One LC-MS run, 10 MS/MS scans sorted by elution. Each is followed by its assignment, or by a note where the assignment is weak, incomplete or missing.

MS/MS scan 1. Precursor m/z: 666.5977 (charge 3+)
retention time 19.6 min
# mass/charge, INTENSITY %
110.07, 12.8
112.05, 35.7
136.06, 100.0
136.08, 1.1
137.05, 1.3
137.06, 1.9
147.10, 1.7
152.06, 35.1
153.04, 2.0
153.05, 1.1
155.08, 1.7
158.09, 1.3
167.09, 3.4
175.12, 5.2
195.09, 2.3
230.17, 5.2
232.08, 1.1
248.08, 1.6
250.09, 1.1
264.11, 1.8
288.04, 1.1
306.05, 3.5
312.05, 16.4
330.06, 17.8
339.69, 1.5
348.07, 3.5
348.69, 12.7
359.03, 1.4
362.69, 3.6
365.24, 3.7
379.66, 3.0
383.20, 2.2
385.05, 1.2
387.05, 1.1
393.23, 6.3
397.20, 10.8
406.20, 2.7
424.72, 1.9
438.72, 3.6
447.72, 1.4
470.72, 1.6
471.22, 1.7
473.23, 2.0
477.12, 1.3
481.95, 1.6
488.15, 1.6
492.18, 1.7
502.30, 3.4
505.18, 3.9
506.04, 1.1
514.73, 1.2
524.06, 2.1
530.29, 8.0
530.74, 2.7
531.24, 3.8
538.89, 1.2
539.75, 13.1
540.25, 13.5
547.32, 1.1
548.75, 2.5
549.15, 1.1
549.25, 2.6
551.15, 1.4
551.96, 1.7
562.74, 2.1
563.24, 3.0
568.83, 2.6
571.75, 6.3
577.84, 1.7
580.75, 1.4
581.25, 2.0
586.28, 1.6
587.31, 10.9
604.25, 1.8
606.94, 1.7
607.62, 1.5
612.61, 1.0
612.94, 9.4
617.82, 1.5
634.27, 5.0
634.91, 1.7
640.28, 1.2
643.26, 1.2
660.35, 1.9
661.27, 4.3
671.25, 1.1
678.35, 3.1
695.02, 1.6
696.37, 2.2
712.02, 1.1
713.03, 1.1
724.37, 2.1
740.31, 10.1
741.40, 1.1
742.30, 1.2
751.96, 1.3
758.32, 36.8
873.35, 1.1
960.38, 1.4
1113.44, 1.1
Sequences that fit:
1. (+229.16)-YHGHS(+79.97)M(+15.99)SDPGVSY(+79.97)R (prob. 99%)
Peak annotations: 110.07 is Imm-H; 136.08 is Imm-Y; 158.09 is y1-17; 175.12 is y1; 230.17 is intact tag; 362.69 is b4(2+); 365.24 is a1; 379.66 is y6(2+); 393.23 is b1; 397.20 is b5-98(2+); 470.72 is b6-98(2+); 471.22 is b6-98(2+) iso1; 488.15 is y3-17; 502.30 is a2; 505.18 is y3; 530.29 is b2; 571.75 is b8-98(2+); 587.31 is b3; 604.25 is y4; 643.26 is y5-18; 661.27 is y5; 696.37 is a4; 724.37 is b4; 740.31 is y6-18; 758.32 is y6; 873.35 is y7; 960.38 is y8

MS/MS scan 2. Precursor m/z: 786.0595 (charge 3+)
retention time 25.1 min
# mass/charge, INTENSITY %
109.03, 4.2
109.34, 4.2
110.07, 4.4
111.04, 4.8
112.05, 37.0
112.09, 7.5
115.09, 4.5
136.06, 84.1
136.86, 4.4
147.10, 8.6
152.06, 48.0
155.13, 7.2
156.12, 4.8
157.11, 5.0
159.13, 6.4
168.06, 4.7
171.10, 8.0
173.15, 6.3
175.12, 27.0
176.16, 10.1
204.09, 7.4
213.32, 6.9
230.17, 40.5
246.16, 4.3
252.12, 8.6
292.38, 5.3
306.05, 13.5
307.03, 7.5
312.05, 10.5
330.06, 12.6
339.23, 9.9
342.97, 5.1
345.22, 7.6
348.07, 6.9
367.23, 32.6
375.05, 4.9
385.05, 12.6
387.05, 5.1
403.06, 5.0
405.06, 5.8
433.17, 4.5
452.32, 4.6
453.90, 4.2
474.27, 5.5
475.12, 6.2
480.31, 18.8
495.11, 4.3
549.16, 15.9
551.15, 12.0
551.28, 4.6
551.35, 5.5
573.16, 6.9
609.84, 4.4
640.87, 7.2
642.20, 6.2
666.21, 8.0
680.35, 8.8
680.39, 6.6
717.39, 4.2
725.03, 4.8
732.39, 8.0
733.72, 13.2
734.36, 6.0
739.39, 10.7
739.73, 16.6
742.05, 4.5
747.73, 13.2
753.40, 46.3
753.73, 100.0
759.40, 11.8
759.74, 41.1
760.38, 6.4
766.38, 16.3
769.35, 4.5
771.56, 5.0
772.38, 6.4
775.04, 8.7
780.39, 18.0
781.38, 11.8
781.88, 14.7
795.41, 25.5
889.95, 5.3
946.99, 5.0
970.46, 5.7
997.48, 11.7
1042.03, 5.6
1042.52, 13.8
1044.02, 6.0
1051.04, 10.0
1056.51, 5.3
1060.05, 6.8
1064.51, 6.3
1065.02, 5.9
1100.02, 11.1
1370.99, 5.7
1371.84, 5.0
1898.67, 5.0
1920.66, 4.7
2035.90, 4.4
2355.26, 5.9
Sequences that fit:
1. (+229.16)-HIAEDSDRK(+229.16)Y(+79.97)EEVAR (prob. 90%)
2. (+229.16)-HIAEDS(+79.97)DRK(+229.16)YEEVAR (prob. 5%)
The peaks do not settle the modification site.
Peak annotations, taking the likeliest candidate: 110.07 is Imm-H; 112.09 is Imm-R-17; 157.11 is y1-18; 175.12 is y1; 230.17 is intact tag; 246.16 is y2; 339.23 is a1; 345.22 is y3; 367.23 is b1; 452.32 is a2; 474.27 is y4; 480.31 is b2; 551.35 is b3; 680.35 is y8(2+); 680.39 is b4; 753.40 is precursor-98(3+); 753.73 is precursor-98(3+) iso1; 772.38 is y10-18(2+); 780.39 is precursor-17(3+); 781.38 is y10(2+); 781.88 is y10(2+) iso1; 795.41 is b5; 997.48 is b7

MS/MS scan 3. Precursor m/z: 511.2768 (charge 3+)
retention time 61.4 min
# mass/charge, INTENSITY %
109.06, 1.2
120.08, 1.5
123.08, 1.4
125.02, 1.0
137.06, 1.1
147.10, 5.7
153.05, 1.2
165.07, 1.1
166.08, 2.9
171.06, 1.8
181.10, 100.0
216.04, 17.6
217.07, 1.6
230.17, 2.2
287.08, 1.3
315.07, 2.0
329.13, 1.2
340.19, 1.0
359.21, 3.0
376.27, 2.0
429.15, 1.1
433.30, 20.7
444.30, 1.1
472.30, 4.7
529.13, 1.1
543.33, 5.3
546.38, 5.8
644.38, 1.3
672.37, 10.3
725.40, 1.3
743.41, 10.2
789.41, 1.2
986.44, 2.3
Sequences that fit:
1. (+229.16)-EIAEAY(+79.97)LGK(+229.16) (prob. 99%)
Peak annotations: 216.04 is Imm-Y(ph); 230.17 is intact tag; 359.21 is b1; 376.27 is y1; 433.30 is y2; 444.30 is a2; 472.30 is b2; 543.33 is b3; 546.38 is y3; 644.38 is a4; 672.37 is b4; 725.40 is b5-18; 743.41 is b5; 789.41 is y4; 986.44 is b6

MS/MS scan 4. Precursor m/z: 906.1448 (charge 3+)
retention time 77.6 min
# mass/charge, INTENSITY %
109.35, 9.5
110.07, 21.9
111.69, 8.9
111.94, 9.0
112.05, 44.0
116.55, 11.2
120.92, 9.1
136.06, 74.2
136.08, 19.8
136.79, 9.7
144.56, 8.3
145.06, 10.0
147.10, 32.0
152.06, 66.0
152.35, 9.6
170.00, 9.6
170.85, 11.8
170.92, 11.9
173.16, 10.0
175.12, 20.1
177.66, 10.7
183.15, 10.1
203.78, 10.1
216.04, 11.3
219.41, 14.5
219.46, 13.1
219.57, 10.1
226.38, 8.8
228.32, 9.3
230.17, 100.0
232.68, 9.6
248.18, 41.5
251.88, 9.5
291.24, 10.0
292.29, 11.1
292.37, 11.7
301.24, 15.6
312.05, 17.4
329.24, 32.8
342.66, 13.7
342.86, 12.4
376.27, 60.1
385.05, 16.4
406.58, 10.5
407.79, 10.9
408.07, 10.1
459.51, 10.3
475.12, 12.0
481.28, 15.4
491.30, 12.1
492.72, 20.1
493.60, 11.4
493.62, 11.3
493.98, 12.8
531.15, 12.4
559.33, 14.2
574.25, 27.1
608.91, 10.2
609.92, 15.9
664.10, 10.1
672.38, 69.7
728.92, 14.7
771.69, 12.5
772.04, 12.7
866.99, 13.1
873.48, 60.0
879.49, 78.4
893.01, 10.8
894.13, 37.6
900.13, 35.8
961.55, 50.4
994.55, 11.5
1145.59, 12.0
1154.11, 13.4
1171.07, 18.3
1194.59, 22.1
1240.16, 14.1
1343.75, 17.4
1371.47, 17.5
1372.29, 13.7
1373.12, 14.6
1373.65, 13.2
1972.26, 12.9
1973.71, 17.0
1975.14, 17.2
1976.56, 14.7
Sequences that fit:
1. (+229.16)-VSSTHY(+79.97)YLLPERPPYLDK(+229.16) (prob. 95%)
Peak annotations: 110.07 is Imm-H; 136.08 is Imm-Y; 216.04 is Imm-Y(ph); 230.17 is intact tag; 301.24 is a1; 329.24 is b1; 376.27 is y1; 481.28 is y6(2+); 491.30 is y2; 492.72 is b6(2+); 559.33 is y7(2+); 574.25 is b7(2+); 672.38 is y9(2+); 728.92 is y10(2+); 866.99 is y12(2+); 873.48 is precursor-98(3+); 900.13 is precursor-18(3+); 961.55 is y6; 1171.07 is b17(2+); 1194.59 is y17(2+); 1343.75 is y9; 1373.65 is b9

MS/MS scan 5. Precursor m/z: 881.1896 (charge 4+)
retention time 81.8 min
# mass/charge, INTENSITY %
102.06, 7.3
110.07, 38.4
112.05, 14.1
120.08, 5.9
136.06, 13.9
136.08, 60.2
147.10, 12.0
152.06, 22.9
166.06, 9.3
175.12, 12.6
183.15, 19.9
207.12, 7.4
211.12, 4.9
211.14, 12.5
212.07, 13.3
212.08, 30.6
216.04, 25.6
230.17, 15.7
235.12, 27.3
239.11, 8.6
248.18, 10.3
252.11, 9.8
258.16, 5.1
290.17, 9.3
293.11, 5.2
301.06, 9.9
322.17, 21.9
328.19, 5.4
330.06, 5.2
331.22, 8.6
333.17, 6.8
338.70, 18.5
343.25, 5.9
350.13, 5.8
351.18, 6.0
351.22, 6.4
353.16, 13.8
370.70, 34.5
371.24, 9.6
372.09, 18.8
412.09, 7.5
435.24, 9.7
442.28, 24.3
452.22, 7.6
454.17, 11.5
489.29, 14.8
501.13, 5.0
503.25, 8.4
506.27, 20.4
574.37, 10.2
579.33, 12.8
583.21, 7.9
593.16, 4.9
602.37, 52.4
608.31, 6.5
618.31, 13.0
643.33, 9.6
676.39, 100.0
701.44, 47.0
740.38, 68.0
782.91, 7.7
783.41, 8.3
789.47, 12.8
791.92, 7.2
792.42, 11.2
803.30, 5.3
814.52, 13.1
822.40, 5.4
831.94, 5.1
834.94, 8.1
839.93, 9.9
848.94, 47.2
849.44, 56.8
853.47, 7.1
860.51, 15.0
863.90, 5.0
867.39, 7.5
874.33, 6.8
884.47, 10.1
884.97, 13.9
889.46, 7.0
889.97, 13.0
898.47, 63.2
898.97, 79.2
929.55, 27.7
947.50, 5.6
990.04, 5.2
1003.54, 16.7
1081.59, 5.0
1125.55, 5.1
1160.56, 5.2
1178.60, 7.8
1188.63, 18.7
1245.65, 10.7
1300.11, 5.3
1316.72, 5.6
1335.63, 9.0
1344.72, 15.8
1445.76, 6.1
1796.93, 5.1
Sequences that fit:
1. (+229.16)-TTGIVLDSGDGVTHNVPIY(+79.97)EGYALPHAIM(+15.99)R (prob. 60%)
2. (+229.16)-TTGIVLDSGDGVTHNVPIYEGY(+79.97)ALPHAIM(+15.99)R (prob. 40%)
The peaks do not settle the modification site.
Peak annotations, taking the likeliest candidate: 102.06 is Imm-E; 110.07 is Imm-H; 136.08 is Imm-Y; 175.12 is y1; 183.15 is int PI-28; 207.12 is int PH-28; 211.12 is int TH-28; 211.14 is int PI; 216.04 is Imm-Y(ph); 230.17 is intact tag; 235.12 is int PH; 239.11 is int TH; 252.11 is int HN; 258.16 is y2-64; 290.17 is y5-64(2+); 322.17 is y5(2+); 328.19 is int VLD; 331.22 is b1; 338.70 is y6-64(2+); 350.13 is int EGY; 351.18 is int HNV; 353.16 is int THN; 370.70 is y6(2+); 371.24 is y3-64; 435.24 is y3; 442.28 is y4-64; 452.22 is int VTHN; 454.17 is int PIY(+79.97); 489.29 is b3; 506.27 is y4; 574.37 is a4; 579.33 is y5-64; 583.21 is int PIY(+79.97)E; 593.16 is int Y(+79.97)EGY; 602.37 is b4; 643.33 is y5; 676.39 is y6-64; 701.44 is b5; 740.38 is y6; 782.91 is b14-18(2+); 783.41 is b14-18(2+) iso1; 789.47 is y7-64; 791.92 is b14(2+); 792.42 is b14(2+) iso1; 803.30 is int PIY(+79.97)EGY; 814.52 is b6; 839.93 is b15-18(2+); 848.94 is b15(2+); 849.44 is b15(2+) iso1; 853.47 is y7; 860.51 is y8-64; 863.90 is y14(2+); 889.46 is b16-18(2+); 889.97 is b16-17(2+); 898.47 is b16(2+); 898.97 is b16(2+) iso1; 929.55 is b7; 1003.54 is b18(2+); 1188.63 is b10; 1245.65 is b11; 1316.72 is a12; 1344.72 is b12; 1445.76 is b13

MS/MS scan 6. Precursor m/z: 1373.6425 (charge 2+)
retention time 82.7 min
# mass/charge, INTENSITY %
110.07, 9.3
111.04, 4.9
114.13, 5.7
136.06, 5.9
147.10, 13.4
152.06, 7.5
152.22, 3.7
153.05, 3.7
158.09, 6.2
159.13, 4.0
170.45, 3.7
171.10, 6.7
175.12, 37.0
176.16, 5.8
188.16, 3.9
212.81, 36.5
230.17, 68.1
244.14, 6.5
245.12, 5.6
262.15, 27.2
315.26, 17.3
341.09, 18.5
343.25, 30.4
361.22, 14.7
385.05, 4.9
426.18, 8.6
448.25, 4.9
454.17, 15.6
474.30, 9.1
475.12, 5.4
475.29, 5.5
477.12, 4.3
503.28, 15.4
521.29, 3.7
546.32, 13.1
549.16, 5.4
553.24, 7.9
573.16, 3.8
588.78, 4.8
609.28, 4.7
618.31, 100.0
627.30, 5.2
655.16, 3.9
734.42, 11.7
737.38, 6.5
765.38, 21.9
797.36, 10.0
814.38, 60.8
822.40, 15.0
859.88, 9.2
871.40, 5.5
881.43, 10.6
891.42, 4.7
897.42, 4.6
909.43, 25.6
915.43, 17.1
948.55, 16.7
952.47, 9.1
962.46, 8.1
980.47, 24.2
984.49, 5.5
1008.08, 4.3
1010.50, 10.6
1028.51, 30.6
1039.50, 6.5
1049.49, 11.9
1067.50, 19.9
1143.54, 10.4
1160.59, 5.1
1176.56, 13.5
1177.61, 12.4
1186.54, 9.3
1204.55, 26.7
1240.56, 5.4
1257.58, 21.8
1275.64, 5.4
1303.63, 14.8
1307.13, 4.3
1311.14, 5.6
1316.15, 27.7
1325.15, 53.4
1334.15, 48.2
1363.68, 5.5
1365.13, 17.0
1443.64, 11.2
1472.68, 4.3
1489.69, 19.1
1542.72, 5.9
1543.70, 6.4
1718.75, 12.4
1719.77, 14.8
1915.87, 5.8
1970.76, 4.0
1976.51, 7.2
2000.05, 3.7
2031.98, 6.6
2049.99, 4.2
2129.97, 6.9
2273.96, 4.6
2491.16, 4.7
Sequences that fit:
1. (+229.16)-LC(+57.02)DFGSASHVADNDITPY(+79.97)LVSR (prob. 99%)
Peak annotations: 110.07 is Imm-H; 158.09 is y1-17; 175.12 is y1; 230.17 is intact tag; 244.14 is y2-18; 245.12 is y2-17; 262.15 is y2; 315.26 is a1; 341.09 is int PY(+79.97); 343.25 is b1; 361.22 is y3; 454.17 is int PY(+79.97)L; 474.30 is y4; 475.29 is a2; 503.28 is b2; 553.24 is int PY(+79.97)LV; 618.31 is b3; 737.38 is a4; 765.38 is b4; 797.36 is y6-17; 814.38 is y6; 822.40 is b5; 859.88 is b14(2+); 881.43 is a6; 891.42 is b6-18; 897.42 is y7-18; 909.43 is b6; 915.43 is y7; 952.47 is a7; 962.46 is b7-18; 980.47 is b7; 1010.50 is y8-18; 1028.51 is y8; 1039.50 is a8; 1049.49 is b8-18; 1067.50 is b8; 1143.54 is y9; 1176.56 is a9; 1186.54 is b9-18; 1204.55 is b9; 1240.56 is y10-17; 1257.58 is y10; 1303.63 is b10; 1365.13 is precursor-17(2+); 1443.64 is y12; 1489.69 is b12; 1542.72 is y13; 1718.75 is b14; 1915.87 is b16-17

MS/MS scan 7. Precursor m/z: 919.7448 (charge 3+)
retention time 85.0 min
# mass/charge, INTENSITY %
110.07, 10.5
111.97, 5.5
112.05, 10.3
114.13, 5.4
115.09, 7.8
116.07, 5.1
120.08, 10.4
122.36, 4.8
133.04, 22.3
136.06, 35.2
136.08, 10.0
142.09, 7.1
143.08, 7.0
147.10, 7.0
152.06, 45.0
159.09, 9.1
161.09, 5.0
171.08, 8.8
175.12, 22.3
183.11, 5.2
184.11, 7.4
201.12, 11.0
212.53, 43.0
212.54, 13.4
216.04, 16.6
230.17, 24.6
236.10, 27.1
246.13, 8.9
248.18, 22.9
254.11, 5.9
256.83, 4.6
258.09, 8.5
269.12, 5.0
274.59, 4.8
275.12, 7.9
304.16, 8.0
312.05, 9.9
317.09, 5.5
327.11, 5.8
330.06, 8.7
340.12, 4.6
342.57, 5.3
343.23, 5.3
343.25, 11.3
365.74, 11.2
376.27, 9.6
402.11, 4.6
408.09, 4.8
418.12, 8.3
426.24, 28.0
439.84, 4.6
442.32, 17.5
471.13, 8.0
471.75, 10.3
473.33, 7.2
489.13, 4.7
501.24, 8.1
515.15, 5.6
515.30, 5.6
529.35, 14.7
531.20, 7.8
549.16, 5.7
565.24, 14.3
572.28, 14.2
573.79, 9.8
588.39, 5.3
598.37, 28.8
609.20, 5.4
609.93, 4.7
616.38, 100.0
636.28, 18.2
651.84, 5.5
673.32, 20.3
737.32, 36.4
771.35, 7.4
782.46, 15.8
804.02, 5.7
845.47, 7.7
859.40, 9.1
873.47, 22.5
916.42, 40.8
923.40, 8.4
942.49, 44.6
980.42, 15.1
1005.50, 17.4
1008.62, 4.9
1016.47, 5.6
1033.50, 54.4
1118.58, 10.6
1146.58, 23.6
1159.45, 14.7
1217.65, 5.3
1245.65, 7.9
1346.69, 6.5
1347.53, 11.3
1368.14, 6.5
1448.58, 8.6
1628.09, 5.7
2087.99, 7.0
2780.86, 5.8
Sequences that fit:
1. (+229.16)-LVSSPC(+57.02)C(+57.02)IVTSTY(+79.97)GWTANM(+15.99)ER (prob. 75%)
2. (+229.16)-LVSSPC(+57.02)C(+57.02)IVTS(+79.97)TYGWTANM(+15.99)ER (prob. 15%)
3. (+229.16)-LVSSPC(+57.02)C(+57.02)IVTST(+79.97)YGWTANM(+15.99)ER (prob. 10%)
The peaks do not settle the modification site.
Peak annotations, taking the likeliest candidate: 133.04 is Imm-C(cam); 136.08 is Imm-Y; 159.09 is Imm-W; 175.12 is y1; 216.04 is Imm-Y(ph); 230.17 is intact tag; 304.16 is y2; 343.25 is b1; 402.11 is int TY(+79.97)G; 418.12 is int PC(+57.02)C(+57.02); 442.32 is b2; 489.13 is int STY(+79.97)G; 501.24 is y4-64; 529.35 is b3; 531.20 is int PC(+57.02)C(+57.02)I; 565.24 is y4; 572.28 is y5-64; 588.39 is a4; 598.37 is b4-18; 616.38 is b4; 636.28 is y5; 673.32 is y6-64; 737.32 is y6; 845.47 is a6; 859.40 is y7-64; 873.47 is b6; 916.42 is y8-64; 923.40 is y7; 980.42 is y8; 1005.50 is a7; 1033.50 is b7; 1118.58 is a8; 1146.58 is b8; 1159.45 is y9-64; 1217.65 is a9; 1245.65 is b9; 1346.69 is b10; 1347.53 is y11-64; 1448.58 is y12-64

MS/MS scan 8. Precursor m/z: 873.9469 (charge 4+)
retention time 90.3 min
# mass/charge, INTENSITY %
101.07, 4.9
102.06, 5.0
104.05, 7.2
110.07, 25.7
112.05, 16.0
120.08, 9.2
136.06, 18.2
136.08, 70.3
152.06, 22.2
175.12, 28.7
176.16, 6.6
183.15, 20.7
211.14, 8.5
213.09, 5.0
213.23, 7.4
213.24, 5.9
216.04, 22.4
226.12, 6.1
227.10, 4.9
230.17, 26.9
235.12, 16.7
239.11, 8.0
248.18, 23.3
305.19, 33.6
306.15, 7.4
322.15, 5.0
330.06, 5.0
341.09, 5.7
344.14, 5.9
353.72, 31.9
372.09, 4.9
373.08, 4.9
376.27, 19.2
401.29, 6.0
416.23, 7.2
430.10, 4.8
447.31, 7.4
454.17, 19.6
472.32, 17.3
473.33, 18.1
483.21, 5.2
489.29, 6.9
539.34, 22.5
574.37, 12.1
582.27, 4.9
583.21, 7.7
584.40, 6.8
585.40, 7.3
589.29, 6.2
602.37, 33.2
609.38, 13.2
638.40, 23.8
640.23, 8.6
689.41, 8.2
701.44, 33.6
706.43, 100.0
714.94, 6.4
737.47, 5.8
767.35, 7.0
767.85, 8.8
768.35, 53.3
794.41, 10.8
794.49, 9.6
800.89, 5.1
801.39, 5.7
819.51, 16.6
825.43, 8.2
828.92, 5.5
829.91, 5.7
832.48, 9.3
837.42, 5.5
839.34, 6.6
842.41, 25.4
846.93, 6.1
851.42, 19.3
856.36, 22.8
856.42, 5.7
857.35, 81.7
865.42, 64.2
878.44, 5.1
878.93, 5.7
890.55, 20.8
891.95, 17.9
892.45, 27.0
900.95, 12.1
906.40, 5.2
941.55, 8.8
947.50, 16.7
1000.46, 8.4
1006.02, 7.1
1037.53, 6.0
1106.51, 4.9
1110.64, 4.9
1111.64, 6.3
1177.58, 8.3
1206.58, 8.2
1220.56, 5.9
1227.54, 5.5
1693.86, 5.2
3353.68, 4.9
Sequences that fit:
1. (+229.16)-TTGIVMDSGDGVTHTVPIY(+79.97)EGYALPHAILR (prob. 90%)
Peak annotations: 102.06 is Imm-E; 104.05 is Imm-M; 110.07 is Imm-H; 136.08 is Imm-Y; 175.12 is y1; 183.15 is int PI-28; 211.14 is int PI; 216.04 is Imm-Y(ph); 230.17 is intact tag; 235.12 is int PH; 239.11 is int TH; 305.19 is y5(2+); 306.15 is int PHA; 353.72 is y6(2+); 373.08 is int Y(+79.97)E; 401.29 is y3; 430.10 is int Y(+79.97)EG; 454.17 is int PIY(+79.97); 472.32 is y4; 489.29 is b3; 574.37 is a4; 583.21 is int PIY(+79.97)E; 602.37 is b4; 609.38 is y5; 640.23 is int PIY(+79.97)EG; 689.41 is y6-17; 701.44 is b5; 706.43 is y6; 800.89 is b14(2+); 801.39 is y21(3+); 819.51 is y7; 832.48 is b6; 842.41 is b15-18(2+); 846.93 is y14(2+); 851.42 is b15(2+); 890.55 is y8; 891.95 is b16-18(2+); 892.45 is b16-18(2+) iso1; 900.95 is b16(2+); 947.50 is b7; 1006.02 is b18(2+); 1110.64 is y10; 1111.64 is y10 iso1; 1206.58 is b10; 1220.56 is b21(2+)

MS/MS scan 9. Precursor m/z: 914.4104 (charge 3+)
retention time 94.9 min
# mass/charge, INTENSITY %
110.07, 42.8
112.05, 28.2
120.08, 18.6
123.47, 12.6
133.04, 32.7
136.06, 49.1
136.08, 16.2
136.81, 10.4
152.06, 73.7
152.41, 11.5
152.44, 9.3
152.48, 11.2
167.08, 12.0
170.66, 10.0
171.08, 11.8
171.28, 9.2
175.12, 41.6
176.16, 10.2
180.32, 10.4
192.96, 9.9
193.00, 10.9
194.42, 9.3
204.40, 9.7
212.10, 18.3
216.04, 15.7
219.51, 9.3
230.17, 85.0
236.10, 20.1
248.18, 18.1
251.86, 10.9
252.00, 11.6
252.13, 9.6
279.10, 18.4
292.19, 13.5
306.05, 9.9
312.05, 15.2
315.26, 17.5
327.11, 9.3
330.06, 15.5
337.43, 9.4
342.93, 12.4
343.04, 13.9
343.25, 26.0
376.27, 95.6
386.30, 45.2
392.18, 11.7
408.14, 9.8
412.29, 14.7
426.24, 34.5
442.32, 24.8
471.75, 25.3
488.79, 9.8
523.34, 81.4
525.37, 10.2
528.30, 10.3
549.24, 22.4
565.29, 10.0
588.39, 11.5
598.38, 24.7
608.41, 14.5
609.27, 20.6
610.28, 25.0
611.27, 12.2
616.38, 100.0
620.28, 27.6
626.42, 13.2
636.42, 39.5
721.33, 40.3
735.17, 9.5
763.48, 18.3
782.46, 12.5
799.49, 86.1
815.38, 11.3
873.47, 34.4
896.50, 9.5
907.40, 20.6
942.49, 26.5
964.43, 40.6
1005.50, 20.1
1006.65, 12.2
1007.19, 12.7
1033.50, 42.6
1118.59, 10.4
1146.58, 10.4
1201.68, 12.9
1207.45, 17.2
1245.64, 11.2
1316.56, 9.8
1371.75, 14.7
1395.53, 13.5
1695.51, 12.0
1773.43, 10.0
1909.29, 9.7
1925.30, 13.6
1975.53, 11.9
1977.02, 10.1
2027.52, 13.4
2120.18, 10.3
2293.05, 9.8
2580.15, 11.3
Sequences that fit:
1. (+229.16)-LVSSPC(+57.02)C(+57.02)IVTSTY(+79.97)GWTANMER (prob. 98%)
Peak annotations: 133.04 is Imm-C(cam); 136.08 is Imm-Y; 175.12 is y1; 216.04 is Imm-Y(ph); 230.17 is intact tag; 315.26 is a1; 343.25 is b1; 442.32 is b2; 549.24 is y4; 588.39 is a4; 598.38 is b4-18; 616.38 is b4; 620.28 is y5; 721.33 is y6; 873.47 is b6; 907.40 is y7; 964.43 is y8; 1005.50 is a7; 1033.50 is b7; 1118.59 is a8; 1146.58 is b8; 1207.45 is y9; 1245.64 is b9; 1395.53 is y11

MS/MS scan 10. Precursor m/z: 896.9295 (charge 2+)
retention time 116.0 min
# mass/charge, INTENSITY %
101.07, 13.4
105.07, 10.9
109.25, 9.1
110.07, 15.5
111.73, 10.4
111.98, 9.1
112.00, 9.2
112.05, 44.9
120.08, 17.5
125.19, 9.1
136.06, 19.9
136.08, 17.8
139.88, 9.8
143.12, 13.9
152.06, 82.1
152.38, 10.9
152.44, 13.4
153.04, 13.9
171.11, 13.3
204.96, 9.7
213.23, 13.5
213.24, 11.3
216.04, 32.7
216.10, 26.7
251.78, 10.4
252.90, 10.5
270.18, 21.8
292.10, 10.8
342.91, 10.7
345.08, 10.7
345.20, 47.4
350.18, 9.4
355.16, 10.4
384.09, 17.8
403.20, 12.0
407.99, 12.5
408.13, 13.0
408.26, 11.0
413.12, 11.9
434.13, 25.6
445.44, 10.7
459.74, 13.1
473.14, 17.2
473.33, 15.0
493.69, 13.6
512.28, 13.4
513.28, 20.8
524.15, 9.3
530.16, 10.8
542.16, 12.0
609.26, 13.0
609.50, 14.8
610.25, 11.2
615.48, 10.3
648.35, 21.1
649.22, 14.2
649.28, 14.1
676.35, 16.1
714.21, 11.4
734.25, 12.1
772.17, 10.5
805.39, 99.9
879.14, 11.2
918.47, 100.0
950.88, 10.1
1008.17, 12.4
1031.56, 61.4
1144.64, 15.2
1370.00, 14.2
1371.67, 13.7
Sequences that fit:
1. (+229.16)-DPAYELLITGGTY(+79.97)A (prob. 95%)
Peak annotations: 136.08 is Imm-Y; 216.04 is Imm-Y(ph); 216.10 is int TGG; 345.20 is b1; 434.13 is y3; 473.14 is y4-18; 513.28 is b3; 530.16 is y5-18; 648.35 is a4; 649.22 is y6; 676.35 is b4; 805.39 is b5; 918.47 is b6; 1031.56 is b7; 1144.64 is b8

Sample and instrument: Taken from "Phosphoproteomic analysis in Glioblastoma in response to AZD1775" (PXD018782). The sample originates from Homo sapiens. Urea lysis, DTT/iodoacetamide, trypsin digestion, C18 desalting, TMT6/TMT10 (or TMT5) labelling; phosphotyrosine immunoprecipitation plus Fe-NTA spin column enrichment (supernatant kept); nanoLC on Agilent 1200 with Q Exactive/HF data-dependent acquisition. Sample details: strain: patient-derived xenograft line GBM12; material: glioblastoma xenograft tumour tissue; health: glioblastoma; method: TMT5plex labelling. The digesting enzyme was trypsin. Frag. method: HCD.